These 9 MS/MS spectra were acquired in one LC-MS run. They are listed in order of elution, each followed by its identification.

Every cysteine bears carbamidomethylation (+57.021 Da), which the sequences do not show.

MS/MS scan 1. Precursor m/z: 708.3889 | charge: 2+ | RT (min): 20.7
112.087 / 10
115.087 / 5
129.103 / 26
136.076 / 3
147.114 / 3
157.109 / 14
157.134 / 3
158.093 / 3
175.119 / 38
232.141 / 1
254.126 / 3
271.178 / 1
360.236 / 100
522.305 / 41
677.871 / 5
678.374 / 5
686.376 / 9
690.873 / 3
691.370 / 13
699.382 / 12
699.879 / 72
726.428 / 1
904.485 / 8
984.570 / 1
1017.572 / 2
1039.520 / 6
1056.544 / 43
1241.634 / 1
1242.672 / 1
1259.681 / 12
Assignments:
y(1) +R 175.119
y(2) +G 232.141
y(3) +K 360.236
y(8) 904.485
y(9) +I 1017.572
y(11) +NQ 1259.681
b(6) 726.428
b(9) +TND 1056.544
y(1)-H2O 157.109
y(1)-NH3 158.093
b(2)-NH3 254.126
b(9)-NH3 1039.520
precursor-H2O++ 699.382
precursor-NH3++ 699.879
imm(R-NH3) 112.087
ID: RNQITITNDKGR [0.99]
Mods: none
Observed mass: 1414.763 Da

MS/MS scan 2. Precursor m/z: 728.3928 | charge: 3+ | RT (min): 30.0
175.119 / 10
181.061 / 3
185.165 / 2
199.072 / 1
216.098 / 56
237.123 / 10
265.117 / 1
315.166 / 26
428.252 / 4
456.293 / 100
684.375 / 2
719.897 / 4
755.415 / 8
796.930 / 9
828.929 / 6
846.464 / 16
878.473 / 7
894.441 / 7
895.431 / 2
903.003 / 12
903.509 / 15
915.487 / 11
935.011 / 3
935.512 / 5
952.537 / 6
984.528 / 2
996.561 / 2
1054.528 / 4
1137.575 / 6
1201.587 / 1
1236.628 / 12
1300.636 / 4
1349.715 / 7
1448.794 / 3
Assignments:
y(1) +R 175.119
y(4) +PAL 456.293
y(9) 996.561
y(12)++ +TNR 684.375
y(13)++ +A 719.897
y(14)++ +A 755.415
y(15)++ +M(ox) 828.929
y(16)++ +V 878.473
y(17)++ +I 935.011
y(18)++ +V 984.528
b(2) +SQ 216.098
b(3) +V 315.166
b(4) +I 428.252
y(12)-H2O 1349.715
y(15)-CH4SO++ 796.930
y(16)-CH4SO++ 846.464
y(17)-CH4SO++ 903.003
y(18)-CH4SO++ 952.537
b(2)-NH3 199.072
y(17)-CH4SO++ isotope 903.509
y(17)++ isotope 935.512
ID: SQVIVM(ox)AATNRPNTIDPALR [0.99]
Mods: oxidation on M6
Observed mass: 2182.157 Da

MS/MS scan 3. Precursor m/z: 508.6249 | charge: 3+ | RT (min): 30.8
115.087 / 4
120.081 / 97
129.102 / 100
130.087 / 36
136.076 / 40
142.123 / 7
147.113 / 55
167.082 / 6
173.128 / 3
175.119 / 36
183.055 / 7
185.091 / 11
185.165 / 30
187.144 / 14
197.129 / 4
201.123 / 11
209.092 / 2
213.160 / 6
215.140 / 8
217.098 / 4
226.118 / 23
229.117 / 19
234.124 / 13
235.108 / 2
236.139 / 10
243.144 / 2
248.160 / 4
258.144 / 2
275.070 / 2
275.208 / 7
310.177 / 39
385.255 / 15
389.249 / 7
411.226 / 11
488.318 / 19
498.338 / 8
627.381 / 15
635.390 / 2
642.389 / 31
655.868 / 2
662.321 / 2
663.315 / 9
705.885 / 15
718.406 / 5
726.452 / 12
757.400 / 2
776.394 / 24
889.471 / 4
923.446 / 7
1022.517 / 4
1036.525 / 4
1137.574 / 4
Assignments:
y(1) +K 147.113
y(2) +K 275.208
y(3) +N 389.249
y(4) +V 488.318
y(5) +F 635.390
y(11)++ 705.885
b(2) +LT 215.140
b(6) 776.394
b(7) +L 889.471
y(1)-H2O 129.102
y(1)-NH3 130.087
b(2)-H2O 197.129
a(2) 187.144
imm(F) 120.081
ID: LTERFELFVNKK [0.99]
Mods: none
Observed mass: 1522.853 Da

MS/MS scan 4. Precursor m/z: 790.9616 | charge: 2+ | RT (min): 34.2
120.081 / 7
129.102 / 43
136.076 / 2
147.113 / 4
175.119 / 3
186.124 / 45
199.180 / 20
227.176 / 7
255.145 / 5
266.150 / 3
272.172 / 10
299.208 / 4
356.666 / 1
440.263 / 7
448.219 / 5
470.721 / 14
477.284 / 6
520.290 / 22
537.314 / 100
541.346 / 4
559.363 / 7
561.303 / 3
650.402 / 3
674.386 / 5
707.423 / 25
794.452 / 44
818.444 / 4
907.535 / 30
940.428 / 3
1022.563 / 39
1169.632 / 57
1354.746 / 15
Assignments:
y(1) +R 175.119
y(2) +P 272.172
y(4) +PA 440.263
y(5) +P 537.314
y(6) +I 650.402
y(7) +G 707.423
y(8) +S 794.452
y(9) +L 907.535
y(10) +D 1022.563
y(11) +F 1169.632
y(13) +GK 1354.746
b(2) +LL 227.176
b(5) +GKF 559.363
b(6) +D 674.386
y(2)-NH3 255.145
y(5)-NH3 520.290
b(5)-H2O 541.346
a(2) 199.180
int(GK) 186.124
int(PPA) 266.150
int(LGK) 299.208
int(GKFD) 448.219
imm(F) 120.081
ID: LLGKFDLSGIPPAPR [0.99]
Mods: none
Observed mass: 1579.909 Da

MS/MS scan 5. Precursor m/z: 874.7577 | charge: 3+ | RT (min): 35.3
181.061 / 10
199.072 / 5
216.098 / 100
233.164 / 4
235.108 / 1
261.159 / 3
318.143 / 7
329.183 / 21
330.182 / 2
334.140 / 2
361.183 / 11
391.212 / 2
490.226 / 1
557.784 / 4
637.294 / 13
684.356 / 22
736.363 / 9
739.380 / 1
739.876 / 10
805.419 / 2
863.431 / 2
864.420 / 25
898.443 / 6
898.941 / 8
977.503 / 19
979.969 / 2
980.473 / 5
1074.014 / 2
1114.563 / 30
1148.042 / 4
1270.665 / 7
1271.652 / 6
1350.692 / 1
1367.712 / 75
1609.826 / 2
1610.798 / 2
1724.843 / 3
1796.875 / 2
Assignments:
y(3) +GER 361.183
y(4) +E 490.226
y(5) +F 637.294
y(6) +V 736.363
y(7) +Q 864.420
y(8) +I 977.503
y(9) +H 1114.563
y(9)++ 557.784
y(11) +GV 1270.665
y(12) +P 1367.712
y(12)++ 684.356
y(14) +NQ 1609.826
y(14)++ 805.419
y(15) +D 1724.843
y(17)++ +YA 979.969
y(19)++ +ST 1074.014
b(2) +SQ 216.098
b(3) +I 329.183
b(8) 898.443
y(12)-NH3 1350.692
y(13)-H2O++ 739.380
y(13)-NH3++ 739.876
b(2)-NH3 199.072
int(IF-CO) 233.164
int(FS) 235.108
int(IF) 261.159
int(FEG) 334.140
int(PGVH) 391.212
y(17)++ isotope 980.473
ID: SQIFSTYADNQPGVHIQVFEGER [0.99]
Mods: none
Observed mass: 2621.251 Da

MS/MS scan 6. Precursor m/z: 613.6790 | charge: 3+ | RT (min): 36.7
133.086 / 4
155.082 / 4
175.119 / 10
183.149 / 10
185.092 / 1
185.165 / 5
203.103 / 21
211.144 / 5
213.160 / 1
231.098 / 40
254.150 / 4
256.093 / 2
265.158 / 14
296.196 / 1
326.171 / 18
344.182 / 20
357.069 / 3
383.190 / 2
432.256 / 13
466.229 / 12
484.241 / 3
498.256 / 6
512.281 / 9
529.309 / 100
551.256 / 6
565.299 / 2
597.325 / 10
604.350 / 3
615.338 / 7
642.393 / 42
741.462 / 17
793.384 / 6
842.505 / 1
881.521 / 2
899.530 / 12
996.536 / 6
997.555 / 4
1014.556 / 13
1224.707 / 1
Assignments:
y(1) +R 175.119
y(4) +GVT 432.256
y(5) +P 529.309
y(5)++ 265.158
y(6) +L 642.393
y(7) +V 741.462
y(8) +T 842.505
y(9) +G 899.530
y(10) +D 1014.556
b(2) +TE 231.098
b(3) +L 344.182
b(6) +VTA 615.338
y(5)-NH3 512.281
y(9)-H2O 881.521
b(3)-H2O 326.171
b(6)-H2O 597.325
a(2) 203.103
int(PG) 155.082
int(PL-CO) 183.149
int(LV-CO) 185.165
int(PL) 211.144
int(LV) 213.160
int(PGV) 254.150
int(PLDG) 383.190
int(PLDGT) 484.241
ID: TELVTAPLDGTVLPGVTR [0.99]
Mods: none
Observed mass: 1838.015 Da

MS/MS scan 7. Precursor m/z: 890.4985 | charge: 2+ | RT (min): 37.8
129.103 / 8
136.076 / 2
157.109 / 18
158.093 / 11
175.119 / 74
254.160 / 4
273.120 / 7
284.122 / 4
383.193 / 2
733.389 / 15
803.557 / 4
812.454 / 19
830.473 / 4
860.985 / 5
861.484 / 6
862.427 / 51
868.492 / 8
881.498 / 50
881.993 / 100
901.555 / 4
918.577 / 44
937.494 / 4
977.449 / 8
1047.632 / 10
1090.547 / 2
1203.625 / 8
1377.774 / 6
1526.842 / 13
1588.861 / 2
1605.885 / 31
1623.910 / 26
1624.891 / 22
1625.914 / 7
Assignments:
y(1) +R 175.119
y(7) 733.389
y(8) +E 862.427
y(9) +D 977.449
y(10) +L 1090.547
y(11) +L 1203.625
y(14) +PIL 1526.842
y(15) +P 1623.910
y(15)++ 812.454
b(2) +RP 254.160
b(7) 803.557
b(8) +D 918.577
b(9) +E 1047.632
b(13) 1377.774
b(15) +LD 1605.885
y(1)-H2O 157.109
y(1)-NH3 158.093
y(2)-NH3 273.120
b(8)-NH3 901.555
b(15)-NH3 1588.861
precursor-H2O++ 881.498
precursor-NH3++ 881.993
ID: RPPILLLDEATSALDR [0.99]
Mods: none
Observed mass: 1778.982 Da

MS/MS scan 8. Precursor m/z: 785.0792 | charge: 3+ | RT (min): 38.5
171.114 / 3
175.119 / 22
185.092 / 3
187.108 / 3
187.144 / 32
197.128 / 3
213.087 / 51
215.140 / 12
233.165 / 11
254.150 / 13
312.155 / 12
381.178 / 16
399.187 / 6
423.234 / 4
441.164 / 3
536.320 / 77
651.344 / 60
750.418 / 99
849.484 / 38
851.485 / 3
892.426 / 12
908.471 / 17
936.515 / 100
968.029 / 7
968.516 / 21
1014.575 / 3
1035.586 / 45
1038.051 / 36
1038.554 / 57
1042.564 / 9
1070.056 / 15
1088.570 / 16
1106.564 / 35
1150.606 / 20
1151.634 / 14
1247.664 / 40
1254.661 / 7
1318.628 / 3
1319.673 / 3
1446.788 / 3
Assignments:
y(1) +R 175.119
y(3) +TF 423.234
y(4) +L 536.320
y(5) +D 651.344
y(6) +V 750.418
y(7) +V 849.484
y(8) +S 936.515
y(9) +V 1035.586
y(10) +D 1150.606
y(11) +P 1247.664
y(17)++ 968.029
y(19)++ +GM(ox) 1070.056
b(2) +LT 215.140
b(8) 908.471
b(10) +PT 1106.564
b(12) +PD 1318.628
y(19)-CH4SO++ 1038.051
b(2)-H2O 197.128
b(3)-H2O 254.150
b(10)-CH4SO 1042.564
b(10)-H2O 1088.570
a(2) 187.144
int(PD-CO) 185.092
int(VS) 187.108
int(PD) 213.087
int(PDV) 312.155
int(PDVS) 399.187
y(19)-CH4SO++ isotope 1038.554
ID: LTGM(ox)SFRVPTPDVSVVDLTFR [0.99]
Mods: oxidation on M4
Observed mass: 2352.216 Da

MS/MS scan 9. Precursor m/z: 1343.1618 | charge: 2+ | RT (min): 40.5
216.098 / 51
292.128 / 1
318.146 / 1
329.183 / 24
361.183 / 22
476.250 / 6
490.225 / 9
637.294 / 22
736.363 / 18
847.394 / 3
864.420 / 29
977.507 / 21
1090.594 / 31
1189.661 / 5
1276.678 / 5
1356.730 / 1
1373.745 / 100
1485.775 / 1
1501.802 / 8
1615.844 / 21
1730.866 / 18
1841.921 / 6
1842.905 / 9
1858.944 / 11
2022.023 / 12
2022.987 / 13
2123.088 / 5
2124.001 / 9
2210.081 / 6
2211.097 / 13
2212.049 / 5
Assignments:
y(3) +GER 361.183
y(4) +E 490.225
y(5) +F 637.294
y(6) +V 736.363
y(7) +Q 864.420
y(8) +I 977.507
y(9) +L 1090.594
y(10) +V 1189.661
y(11) +S 1276.678
y(12) +P 1373.745
y(13) +Q 1501.802
y(14) +N 1615.844
y(15) +D 1730.866
y(16) +Q 1858.944
y(19) +STY 2210.081
b(2) +SQ 216.098
b(3) +I 329.183
b(4) +F 476.250
y(7)-NH3 847.394
y(12)-NH3 1356.730
y(16)-NH3 1841.921
int(YQ) 292.128
y(19) isotope 2211.097
ID: SQIFSTYQDNQPSVLIQVFEGER [0.99]
Mods: none
Observed mass: 2684.309 Da

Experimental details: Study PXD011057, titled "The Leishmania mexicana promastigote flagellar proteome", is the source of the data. The sample comes from Leishmania mexicana MHOM/GT/2001/U1103. The sample: run type: fraction series; time: promastigote stage; material: deflagellated cell bodies; extract: detergent-soluble (1% octylglucoside supernatant); fraction: gel slice 3. Protease used: trypsin. Spectra from Q Exactive.